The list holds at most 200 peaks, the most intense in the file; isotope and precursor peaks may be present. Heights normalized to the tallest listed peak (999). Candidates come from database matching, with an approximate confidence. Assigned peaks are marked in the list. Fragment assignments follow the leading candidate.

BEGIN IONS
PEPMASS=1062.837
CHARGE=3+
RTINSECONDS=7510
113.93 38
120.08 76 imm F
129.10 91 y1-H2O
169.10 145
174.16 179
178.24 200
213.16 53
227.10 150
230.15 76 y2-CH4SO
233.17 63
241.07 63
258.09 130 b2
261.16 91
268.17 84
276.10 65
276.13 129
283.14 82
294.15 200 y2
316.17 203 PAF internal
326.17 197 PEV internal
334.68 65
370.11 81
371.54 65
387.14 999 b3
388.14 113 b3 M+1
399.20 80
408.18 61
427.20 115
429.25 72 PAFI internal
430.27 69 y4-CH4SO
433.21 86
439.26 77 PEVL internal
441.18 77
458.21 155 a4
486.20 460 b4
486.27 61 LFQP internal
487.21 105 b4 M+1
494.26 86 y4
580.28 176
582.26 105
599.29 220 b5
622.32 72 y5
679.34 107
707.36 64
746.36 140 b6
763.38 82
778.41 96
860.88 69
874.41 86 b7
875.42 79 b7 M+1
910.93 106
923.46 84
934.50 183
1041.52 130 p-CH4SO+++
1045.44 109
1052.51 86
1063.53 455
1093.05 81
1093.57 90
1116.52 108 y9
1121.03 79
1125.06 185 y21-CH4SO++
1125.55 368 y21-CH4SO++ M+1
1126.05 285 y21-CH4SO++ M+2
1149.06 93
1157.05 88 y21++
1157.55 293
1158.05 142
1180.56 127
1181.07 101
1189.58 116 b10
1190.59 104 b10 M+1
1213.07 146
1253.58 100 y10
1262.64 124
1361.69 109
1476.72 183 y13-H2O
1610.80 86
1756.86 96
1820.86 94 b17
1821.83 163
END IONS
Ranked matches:
1) C[Carbamidomethyl]PEVLFQPAFIGM[Oxidation]EGAGIHETTYQSIM[Oxidation]K: 90%
Calculated mass: 3185.4872 Da
Intensity explained: 50%
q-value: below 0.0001
Source protein: Actin (act-5, O45815)
Protein positions: 257-284
Taxon: Caenorhabditis elegans
Precursor neutral mass: 3185.489 Da
Order taken from the database: C1-P2, P8-F10, I11-G17, E20-Y23, S25-I26, M27-K28

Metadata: The sample was sourced from Caenorhabditis elegans. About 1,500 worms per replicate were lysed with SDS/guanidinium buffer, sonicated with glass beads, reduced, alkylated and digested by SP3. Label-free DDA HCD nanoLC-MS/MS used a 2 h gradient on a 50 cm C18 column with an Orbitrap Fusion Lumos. Digestion was done with trypsin. Instrument used: Orbitrap Fusion Lumos. Fragmentation used: HCD.